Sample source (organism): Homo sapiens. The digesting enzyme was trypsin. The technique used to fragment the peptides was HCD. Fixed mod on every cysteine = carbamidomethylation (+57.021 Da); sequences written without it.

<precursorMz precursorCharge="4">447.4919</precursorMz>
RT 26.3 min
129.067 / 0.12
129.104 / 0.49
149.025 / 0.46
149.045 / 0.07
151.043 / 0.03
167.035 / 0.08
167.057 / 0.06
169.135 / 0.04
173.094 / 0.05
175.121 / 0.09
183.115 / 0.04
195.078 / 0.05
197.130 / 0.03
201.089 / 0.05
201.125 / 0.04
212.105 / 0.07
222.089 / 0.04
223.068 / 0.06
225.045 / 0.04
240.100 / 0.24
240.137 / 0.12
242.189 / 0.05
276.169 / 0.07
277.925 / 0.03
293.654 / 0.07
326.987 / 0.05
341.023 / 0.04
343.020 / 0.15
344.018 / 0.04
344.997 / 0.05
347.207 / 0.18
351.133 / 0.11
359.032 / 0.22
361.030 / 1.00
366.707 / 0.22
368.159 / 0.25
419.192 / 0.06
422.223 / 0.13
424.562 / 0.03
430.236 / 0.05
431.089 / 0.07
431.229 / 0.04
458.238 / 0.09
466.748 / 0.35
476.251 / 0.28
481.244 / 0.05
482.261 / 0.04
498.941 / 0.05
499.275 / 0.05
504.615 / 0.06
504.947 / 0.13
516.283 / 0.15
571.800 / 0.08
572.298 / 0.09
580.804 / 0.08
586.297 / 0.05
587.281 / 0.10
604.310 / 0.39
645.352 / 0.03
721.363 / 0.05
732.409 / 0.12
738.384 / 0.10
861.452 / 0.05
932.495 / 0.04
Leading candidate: EQQLKEVAEKQEATR
Estimated confidence: confident
Molecular formula: C74H127N23O28
Calculated monoisotopic mass: 1785.9221 Da
Precursor mass error: +9.2 ppm
Explained intensity: 46%
Taxon: Homo sapiens
Measured neutral mass: 1785.938 Da
Order taken from the database: E1-L4
Fragment ions: 173.094 (internal AT), 175.121 (y1), 201.089 (internal AE), 240.100 (b2-H2O), 242.189 (internal LK), 276.169 (y2), 293.654 (y5-H2O^2), 347.207 (y3), 366.707 (y6^2), 368.159 (b3-H2O), 422.223 (y7-H2O^2), 430.236 (y11^3), 431.229 (y7^2), 458.238 (y4-H2O), 466.748 (y8^2), 476.251 (y4), 481.244 (b4-H2O), 516.283 (y9^2), 571.800 (y10-H2O^2), 572.298 (y10-H2O^2+i), 580.804 (y10^2), 586.297 (y5-H2O), 587.281 (y5-NH3), 604.310 (y5), 732.409 (y6), 738.384 (b6-H2O), 861.452 (y7), 932.495 (y8)